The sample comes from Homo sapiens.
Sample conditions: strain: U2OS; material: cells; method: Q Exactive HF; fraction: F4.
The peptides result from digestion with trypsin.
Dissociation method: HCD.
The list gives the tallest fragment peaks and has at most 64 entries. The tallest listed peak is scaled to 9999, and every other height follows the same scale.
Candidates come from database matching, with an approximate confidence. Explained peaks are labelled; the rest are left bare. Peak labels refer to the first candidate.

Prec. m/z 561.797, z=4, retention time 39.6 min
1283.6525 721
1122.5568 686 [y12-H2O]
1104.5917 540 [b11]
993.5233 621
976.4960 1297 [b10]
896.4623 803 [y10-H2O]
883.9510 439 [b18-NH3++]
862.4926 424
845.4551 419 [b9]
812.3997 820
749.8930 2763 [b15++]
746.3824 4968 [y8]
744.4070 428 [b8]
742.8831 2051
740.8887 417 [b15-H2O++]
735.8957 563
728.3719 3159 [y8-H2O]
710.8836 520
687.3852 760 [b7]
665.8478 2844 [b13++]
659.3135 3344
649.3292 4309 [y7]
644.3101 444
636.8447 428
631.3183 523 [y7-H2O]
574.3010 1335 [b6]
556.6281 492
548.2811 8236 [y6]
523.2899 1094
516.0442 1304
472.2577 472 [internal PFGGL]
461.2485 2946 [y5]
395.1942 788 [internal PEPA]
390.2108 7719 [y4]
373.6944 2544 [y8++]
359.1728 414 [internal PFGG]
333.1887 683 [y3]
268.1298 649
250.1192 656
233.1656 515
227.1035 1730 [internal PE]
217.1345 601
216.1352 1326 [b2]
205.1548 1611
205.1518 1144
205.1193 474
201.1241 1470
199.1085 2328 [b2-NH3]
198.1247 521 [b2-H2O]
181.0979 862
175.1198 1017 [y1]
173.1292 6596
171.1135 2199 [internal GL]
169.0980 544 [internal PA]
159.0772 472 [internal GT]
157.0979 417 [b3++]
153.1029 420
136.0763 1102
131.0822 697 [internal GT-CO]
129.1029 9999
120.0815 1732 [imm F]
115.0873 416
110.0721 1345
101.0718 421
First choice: KSPFGGLGTMKPEPAPTSAGASR
Estimated confidence: confident, 99%
Mods: none; Molecular formula: C97H158N28O31S; Calculated mass: 2243.1369 Da; Bond coverage: 16 of 22; Protein match: Trinucleotide repeat-containing gene 18 protein (TNRC18, O15417); Location: 610-632; Precursor neutral mass: 2243.159 Da